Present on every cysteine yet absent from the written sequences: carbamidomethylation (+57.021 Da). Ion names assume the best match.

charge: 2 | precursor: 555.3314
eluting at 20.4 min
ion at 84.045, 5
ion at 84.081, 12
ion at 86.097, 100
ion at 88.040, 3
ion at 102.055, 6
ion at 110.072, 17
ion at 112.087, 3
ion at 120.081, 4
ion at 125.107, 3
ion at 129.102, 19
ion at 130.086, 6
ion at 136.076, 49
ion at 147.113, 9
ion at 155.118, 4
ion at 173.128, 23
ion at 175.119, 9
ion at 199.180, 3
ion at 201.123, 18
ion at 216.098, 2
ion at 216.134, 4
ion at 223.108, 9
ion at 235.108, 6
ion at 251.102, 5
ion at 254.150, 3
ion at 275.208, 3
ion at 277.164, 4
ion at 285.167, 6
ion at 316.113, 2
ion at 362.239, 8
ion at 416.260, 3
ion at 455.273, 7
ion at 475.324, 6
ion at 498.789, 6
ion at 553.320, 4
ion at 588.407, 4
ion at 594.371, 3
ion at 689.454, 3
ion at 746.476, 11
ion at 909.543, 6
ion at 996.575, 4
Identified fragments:
147.113  y1 +K
275.208  y2 +K
362.239  y3 +S
475.324  y4 +L
588.407  y5 +I
689.454  y6 +T
746.476  y7 +G
909.543  y8 +Y
455.273  y8++
996.575  y9 +S
498.789  y9++
201.123  b2 +LS
129.102  y1-H2O
130.086  y1-NH3
173.128  a2
216.134  internal SK
223.108  internal SY-CO
251.102  internal SY
84.081  immonium K-NH3
86.097  immonium L/I
136.076  immonium Y
Best hit: LSYGTILSKK (confidence 0.99)
Mods: none; Molecular formula: C51H88N12O15; Monoisotopic mass: 1108.6492 Da; Mass error: -0.9 ppm; Backbone bonds with an ion: 9 of 9; Source protein: DNA-directed RNA polymerase subunit beta' (rpoC, B6ENR2); Residues the ladder does not order: none

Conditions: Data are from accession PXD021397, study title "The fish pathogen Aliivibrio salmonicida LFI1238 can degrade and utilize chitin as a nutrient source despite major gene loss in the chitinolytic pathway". organism=Aliivibrio salmonicida LFI1238. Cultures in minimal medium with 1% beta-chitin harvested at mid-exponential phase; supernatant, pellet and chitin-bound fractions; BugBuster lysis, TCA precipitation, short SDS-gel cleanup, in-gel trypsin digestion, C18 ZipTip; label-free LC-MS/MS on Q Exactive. Sample details: strain: LFI1238; medium: minimal medium with 1% beta-chitin as sole carbon source; time: mid-exponential phase. The digestion used trypsin. The measurements used Q Exactive as the mass spectrometer and HCD for fragmentation.